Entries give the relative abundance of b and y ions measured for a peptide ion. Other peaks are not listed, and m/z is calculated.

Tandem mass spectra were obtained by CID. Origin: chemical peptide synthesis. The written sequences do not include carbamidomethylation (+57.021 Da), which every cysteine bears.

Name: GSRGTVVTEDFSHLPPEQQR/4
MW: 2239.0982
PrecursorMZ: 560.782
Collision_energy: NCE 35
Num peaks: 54
175.12 2 y1
216.12 1 y3^2+
230.12 4 b5^2+
279.65 2 b6^2+
303.18 3 y2
329.17 15 y5^2+
329.19 15 b7^2+
358.18 2 b4
377.70 60 y6^2+
379.71 10 b8^2+
413.55 3 y10^3+
431.24 12 y3
434.24 8 y7^2+
444.23 12 b9^2+
459.23 7 b5
494.90 3 y12^3+
496.25 3 b14^3+
501.75 15 b10^2+
502.77 9 y8^2+
528.59 47 y13^3+
528.60 47 b15^3+
546.28 18 y9^2+
575.28 4 b11^2+
594.63 1 y15^3+
628.31 2 y16^3+
646.65 2 b18^3+
657.33 80 y5
657.37 80 b7
677.33 52 y11^2+
687.33 14 b13^2+
689.34 3 b19^3+
699.36 3 y18^3+
728.37 5 y19^3+
741.85 46 y12^2+
743.87 76 b14^2+
754.38 13 y6
758.42 5 b8
792.38 100 y13^2+
792.39 100 b15^2+
840.92 1 b16^2+
841.91 8 y14^2+
867.47 1 y7
887.46 1 b9
891.44 2 y15^2+
905.44 2 b17^2+
969.47 1 b18^2+
970.48 1 y17^2+
1002.49 1 b10
1004.53 1 y8
1033.50 1 b19^2+
1048.53 1 y18^2+
1091.56 1 y9
1092.05 1 y19^2+
1149.55 1 b11

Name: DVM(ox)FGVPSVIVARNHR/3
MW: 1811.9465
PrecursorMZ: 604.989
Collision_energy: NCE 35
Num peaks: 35
175.12 2 y1
215.10 4 b2
312.18 1 y2
327.18 1 y5^2+
362.14 26 b3
376.72 1 y6^2+
426.22 1 y3
433.26 1 y7^2+
509.21 13 b4
526.31 3 y9^2+
574.84 52 y10^2+
582.32 7 y4
624.37 24 y11^2+
652.88 74 y12^2+
653.36 80 y5
665.30 16 b6
694.37 3 b13^2+
726.42 100 y13^2+
751.40 2 b14^2+
752.43 1 y6
762.35 3 b7
799.93 78 y14^2+
819.92 2 b15^2+
849.38 1 b8
849.47 1 y15^2+
865.51 1 y7
948.45 1 b9
964.58 1 y8
1051.61 1 y9
1061.53 1 b10
1148.66 1 y10
1160.60 1 b11
1247.73 1 y11
1387.74 1 b13
1451.82 1 y13

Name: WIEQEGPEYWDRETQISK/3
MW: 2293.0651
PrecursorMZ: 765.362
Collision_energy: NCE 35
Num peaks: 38
234.14 1 y2
238.15 1 y4^2+
300.17 3 b2
347.23 1 y3
353.19 1 y6^2+
429.21 2 b3
431.24 1 y7^2+
475.29 1 y4
488.76 1 y8^2+
557.27 1 b4
576.34 1 y5
581.80 2 y9^2+
663.33 4 y10^2+
686.31 4 b5
705.38 1 y6
727.85 1 y11^2+
743.34 1 b6
776.38 4 y12^2+
804.89 46 y13^2+
840.39 1 b7
859.88 1 b13^2+
861.48 3 y7
869.41 16 y14^2+
910.40 1 b14^2+
933.44 15 y15^2+
969.43 1 b8
974.43 1 b15^2+
976.51 1 y8
997.96 100 y16^2+
1030.97 1 b16^2+
1054.50 9 y17^2+
1074.49 2 b17^2+
1132.49 1 b9
1162.59 1 y9
1318.57 1 b10
1325.65 1 y10
1433.60 1 b11
1551.74 1 y12

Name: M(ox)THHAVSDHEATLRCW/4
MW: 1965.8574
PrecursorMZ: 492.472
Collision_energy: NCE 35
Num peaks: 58
175.07 1 b4^3+
198.75 1 b5^3+
205.10 6 y1
231.78 5 b6^3+
249.09 5 b2
260.79 1 b7^3+
261.12 1 y3^2+
262.11 3 b4^2+
297.63 12 b5^2+
299.13 1 b8^3+
317.66 3 y4^2+
344.82 13 b9^3+
347.16 12 b6^2+
358.17 2 y8^3+
365.13 7 y2
368.18 9 y5^2+
386.15 3 b3
387.83 100 b10^3+
390.68 16 b7^2+
396.51 2 y9^3+
403.70 5 y6^2+
411.51 94 b11^3+
425.52 3 y10^3+
445.19 14 b12^3+
448.19 15 b8^2+
458.55 10 y11^3+
468.22 21 y7^2+
482.23 3 y12^3+
482.89 1 b13^3+
516.72 24 b9^2+
521.23 29 y3
523.21 14 b4
527.91 24 y13^3+
534.92 9 b14^3+
536.75 15 y8^2+
573.60 71 y14^3+
581.24 12 b10^2+
594.25 12 b5
594.27 12 y9^2+
607.28 31 y15^3+
616.76 6 b11^2+
634.31 24 y4
637.78 63 y10^2+
667.28 4 b12^2+
687.32 43 y11^2+
693.31 1 b6
722.84 17 y12^2+
723.83 7 b13^2+
735.36 60 y5
780.35 1 b7
791.36 6 y13^2+
801.88 1 b14^2+
806.40 47 y6
895.37 7 b8
910.42 1 y15^2+
935.44 6 y7
1274.56 1 y10
1373.63 1 y11

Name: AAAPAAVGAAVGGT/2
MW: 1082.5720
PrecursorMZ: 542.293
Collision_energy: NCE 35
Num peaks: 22
177.09 1 y2
214.12 7 b3
234.11 1 y3
311.17 2 b4
333.18 3 y4
382.21 4 b5
404.21 4 y5
453.25 33 b6
475.25 3 y6
532.27 100 y7
552.31 88 b7
609.34 2 b8
631.34 34 y8
680.37 6 b9
702.38 5 y9
751.41 6 b10
773.42 1 y10
850.48 13 b11
870.47 31 y11
907.50 2 b12
941.51 1 y12
964.52 1 b13

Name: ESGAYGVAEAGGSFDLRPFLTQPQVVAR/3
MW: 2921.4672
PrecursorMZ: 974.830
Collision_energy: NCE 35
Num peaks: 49
335.21 1 y6^2+
345.14 1 b4
345.22 1 y3
399.24 1 y7^2+
444.29 1 y4
506.30 1 y9^2+
508.20 2 b5
565.23 1 b6
572.35 1 y5
628.36 5 y11^2+
664.29 6 b7
669.40 7 y6
706.41 7 y12^2+
735.33 3 b8
762.95 19 y13^2+
797.46 2 y7
820.47 6 y14^2+
834.39 8 b17^2+
864.37 4 b9
882.91 1 b18^2+
894.00 8 y15^2+
898.51 4 y8
935.41 7 b10
937.52 9 y16^2+
956.45 5 b19^2+
966.03 6 y17^2+
992.43 2 b11
1011.59 2 y9
1012.99 2 b20^2+
1030.06 41 y19^2+
1049.45 2 b12
1063.51 1 b21^2+
1094.58 36 y20^2+
1130.10 100 y21^2+
1136.49 1 b13
1158.66 1 y10
1176.07 1 b23^2+
1208.14 57 y23^2+
1240.10 1 b24^2+
1255.72 8 y11
1283.55 1 b14
1353.70 2 y26^2+
1398.58 3 b15
1411.82 1 y12
1511.66 2 b16
1524.90 1 y13
1667.77 1 b17
1787.00 1 y15
1911.89 1 b19

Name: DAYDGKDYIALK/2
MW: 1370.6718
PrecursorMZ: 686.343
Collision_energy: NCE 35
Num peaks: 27
260.20 10 y2
331.23 17 y3
350.13 5 b3
361.71 1 y6^2+
425.76 1 y7^2+
444.32 5 y4
454.27 18 y8^2+
465.16 10 b4
511.78 30 y9^2+
521.23 3 b9^2+
522.18 4 b5
556.75 4 b10^2+
593.31 100 y10^2+
607.38 35 y5
613.29 4 b11^2+
628.83 93 y11^2+
650.28 9 b6
722.41 27 y6
765.30 22 b7
850.50 10 y7
907.52 62 y8
928.37 11 b8
1022.55 51 y9
1041.45 15 b9
1112.49 26 b10
1185.61 9 y10
1225.57 25 b11

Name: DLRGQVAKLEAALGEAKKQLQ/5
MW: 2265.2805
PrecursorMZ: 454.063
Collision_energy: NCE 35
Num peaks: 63
147.08 6 y1
193.11 4 b3^2+
215.47 1 y5^3+
221.62 2 b4^2+
229.12 15 b2
258.66 2 y4^2+
260.16 3 y2
282.17 1 y7^3+
285.65 1 b5^2+
290.17 1 b8^3+
358.23 1 y6^2+
362.55 10 y10^3+
385.22 11 b3
386.23 6 y11^3+
388.22 2 y3
394.56 9 b11^3+
418.24 5 b12^3+
422.75 5 y7^2+
434.75 5 b8^2+
442.24 24 b4
451.26 1 y8^2+
466.94 6 y13^3+
474.94 3 b14^3+
491.30 3 b9^2+
516.31 9 y4
541.63 98 b16^3+
555.82 29 b10^2+
570.30 33 b5
578.84 24 y11^2+
584.33 9 b17^3+
591.34 42 b11^2+
609.02 9 y17^3+
626.85 100 b12^2+
627.03 100 b18^3+
628.03 34 y18^3+
643.36 9 y12^2+
644.41 7 y5
669.37 12 b6
669.72 12 b19^3+
680.06 2 y19^3+
683.40 14 b13^2+
699.90 21 y13^2+
707.41 1 b20^3+
711.91 5 b14^2+
715.45 7 y6
717.76 1 y20^3+
740.40 14 b7
763.95 3 y14^2+
776.43 1 b15^2+
799.47 1 y15^2+
844.49 1 y7
849.00 1 y16^2+
868.50 3 b8
875.99 1 b17^2+
901.51 1 y8
941.54 1 y18^2+
981.58 1 b9
1014.59 1 y9
1060.61 1 b20^2+
1076.13 1 y20^2+
1085.63 1 y10
1110.63 1 b10
1252.70 1 b12

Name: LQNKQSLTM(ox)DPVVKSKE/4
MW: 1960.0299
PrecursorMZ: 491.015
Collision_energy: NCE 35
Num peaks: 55
148.06 2 y1
164.43 1 y4^3+
182.10 1 y3^2+
197.46 1 y5^3+
242.15 10 b2
246.14 1 y4^2+
262.83 1 y7^3+
276.16 2 y2
301.17 1 y8^3+
306.68 1 b5^2+
345.21 1 y6^2+
350.18 3 y9^3+
350.19 3 b6^2+
356.19 2 b3
363.19 2 y3
383.87 11 y10^3+
393.74 60 y7^2+
406.73 5 b7^2+
421.56 8 y11^3+
450.57 1 y12^3+
451.25 4 y8^2+
457.26 3 b8^2+
484.29 2 b4
491.28 1 y4
493.26 1 y13^3+
524.77 10 y9^2+
530.78 1 b9^2+
533.62 1 b14^3+
535.96 4 y14^3+
562.63 5 b15^3+
573.97 100 y15^3+
575.29 46 y10^2+
588.29 18 b10^2+
590.35 7 y5
605.33 20 b16^3+
612.35 4 b5
631.84 38 y11^2+
636.82 1 b11^2+
675.35 6 y12^2+
686.35 1 b12^2+
689.42 6 y6
699.38 4 b6
735.88 1 b13^2+
739.38 3 y13^2+
786.47 5 y7
803.43 1 y14^2+
812.46 3 b7
843.45 1 b15^2+
860.45 1 y15^2+
901.50 1 y8
907.50 1 b16^2+
913.51 1 b8
924.48 1 y16^2+
1048.53 1 y9
1175.57 1 b10

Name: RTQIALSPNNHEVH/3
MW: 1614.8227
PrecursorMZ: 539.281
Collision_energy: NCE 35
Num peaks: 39
156.08 7 y1
193.61 1 b3^2+
250.15 1 b4^2+
255.15 14 y2
258.16 1 b2
261.13 3 y4^2+
285.67 10 b5^2+
318.15 2 y5^2+
342.21 6 b6^2+
375.17 3 y6^2+
384.19 4 y3
385.73 28 b7^2+
386.21 28 b3
423.70 82 y7^2+
434.26 1 b8^2+
467.21 38 y8^2+
491.28 1 b9^2+
499.30 22 b4
521.25 9 y4
523.75 11 y9^2+
548.30 1 b10^2+
559.27 2 y10^2+
570.34 49 b5
615.81 1 y11^2+
616.83 12 b11^2+
635.29 9 y5
681.35 75 b12^2+
683.42 53 b6
730.88 100 b13^2+
749.33 9 y6
770.45 63 b7
846.39 53 y7
867.50 1 b8
933.42 13 y8
981.55 2 b9
1046.50 4 y9
1095.59 2 b10
1117.54 1 y10
1232.65 1 b11

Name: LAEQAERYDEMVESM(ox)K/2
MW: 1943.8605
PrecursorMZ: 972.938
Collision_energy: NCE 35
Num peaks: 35
294.15 7 y2
314.17 3 b3
381.18 22 y3
442.23 1 b4
481.24 2 b8^2+
510.22 22 y4
513.27 2 b5
574.24 1 y9^2+
603.28 14 b10^2+
609.29 12 y5
642.31 5 b6
652.29 2 y10^2+
668.80 15 b11^2+
718.33 3 b12^2+
740.33 22 y6
782.85 9 b13^2+
798.41 16 b7
816.36 41 y13^2+
826.37 10 b14^2+
869.37 52 y7
899.88 6 b15^2+
916.40 17 y15^2+
961.47 5 b8
984.40 4 y8
1076.50 100 b9
1147.46 6 y9
1205.54 50 b10
1303.57 17 y10
1336.58 49 b11
1432.61 2 y11
1435.65 81 b12
1503.65 3 y12
1564.69 78 b13
1651.73 13 b14
1798.76 8 b15

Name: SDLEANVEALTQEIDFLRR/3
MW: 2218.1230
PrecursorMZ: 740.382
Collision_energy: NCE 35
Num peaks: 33
296.19 1 y4^2+
316.15 4 b3
353.70 1 y5^2+
410.25 1 y6^2+
444.30 1 y3
445.19 6 b4
474.77 1 y7^2+
516.23 4 b5
538.80 1 y8^2+
589.32 2 y9^2+
591.37 2 y4
630.27 2 b6
645.86 4 y10^2+
681.38 9 y11^2+
706.40 1 y5
729.34 7 b7
745.90 6 y12^2+
795.44 19 y13^2+
819.48 1 y6
852.46 46 y14^2+
858.38 1 b8
887.98 100 y15^2+
929.42 1 b9
948.53 1 y7
952.50 76 y16^2+
1009.04 32 y17^2+
1023.01 1 b18^2+
1042.51 1 b10
1066.55 1 y18^2+
1076.58 1 y8
1143.55 1 b11
1177.63 1 y9
1361.75 1 y11

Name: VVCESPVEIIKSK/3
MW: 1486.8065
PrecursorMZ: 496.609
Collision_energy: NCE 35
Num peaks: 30
147.11 1 y1
199.14 6 b2
234.14 1 y2
238.17 1 y4^2+
294.71 1 y5^2+
359.17 2 b3
359.23 2 y6^2+
362.24 1 y3
408.76 1 y7^2+
457.29 1 y8^2+
475.32 1 y4
488.22 2 b4
500.81 1 y9^2+
565.33 8 y10^2+
575.25 1 b5
588.41 1 y5
627.84 1 b11^2+
645.34 100 y11^2+
671.36 1 b12^2+
672.30 1 b6
694.88 8 y12^2+
717.45 1 y6
771.37 1 b7
816.52 1 y7
900.41 1 b8
913.57 1 y8
1000.60 1 y9
1013.50 1 b9
1126.58 1 b10
1129.65 1 y10

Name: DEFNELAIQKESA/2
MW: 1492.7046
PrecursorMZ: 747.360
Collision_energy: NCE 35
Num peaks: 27
245.08 4 b2
306.13 4 y3
338.19 1 y6^2+
392.15 5 b3
430.25 1 y8^2+
434.22 36 y4
506.19 5 b4
562.28 50 y5
594.80 8 b10^2+
625.32 20 y11^2+
635.23 12 b5
659.32 63 b11^2+
675.37 48 y6
689.85 19 y12^2+
702.84 100 b12^2+
748.31 1 b6
819.35 42 b7
859.49 19 y8
932.44 67 b8
988.53 9 y9
1060.49 39 b9
1102.57 9 y10
1188.59 10 b10
1249.64 3 y11
1317.63 26 b11
1378.68 1 y12
1404.66 1 b12